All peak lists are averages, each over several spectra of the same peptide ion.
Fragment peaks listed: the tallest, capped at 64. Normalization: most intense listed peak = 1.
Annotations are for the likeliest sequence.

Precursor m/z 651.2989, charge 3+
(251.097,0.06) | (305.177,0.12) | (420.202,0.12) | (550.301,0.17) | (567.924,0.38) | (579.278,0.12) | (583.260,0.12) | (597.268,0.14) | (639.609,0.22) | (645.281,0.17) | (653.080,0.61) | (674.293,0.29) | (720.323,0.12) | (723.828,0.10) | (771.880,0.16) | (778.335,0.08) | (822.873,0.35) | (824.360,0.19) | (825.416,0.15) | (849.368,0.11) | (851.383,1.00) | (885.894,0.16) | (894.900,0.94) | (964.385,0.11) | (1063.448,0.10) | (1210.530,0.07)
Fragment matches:
- 305.177: y3
- 420.202: y4
- 583.260: y5
- 720.323: y6
- 849.368: y7
- 964.385: y8
- 1063.448: y9
- 1210.530: y10
- 674.293: y11 2+
- 723.828: y12 2+
- 822.873: y14 2+
- 851.383: y15 2+
- 567.924: y15 3+
- 894.900: y16 2+
- 251.097: b2
- 824.360: b14 2+
- 885.894: y16-H2O 2+
- 645.281: p-H2O 3+
Candidate: YSGPTVHFVDEHYDTGK (firm, 99%)
Modified residues: none | Monoisotopic mass: 1950.8748 Da | Matched intensity: 73% | Residues the ladder does not order: P4-T5, T15-K17

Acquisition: The sample comes from Zea mays. How were the ions fragmented? By CID.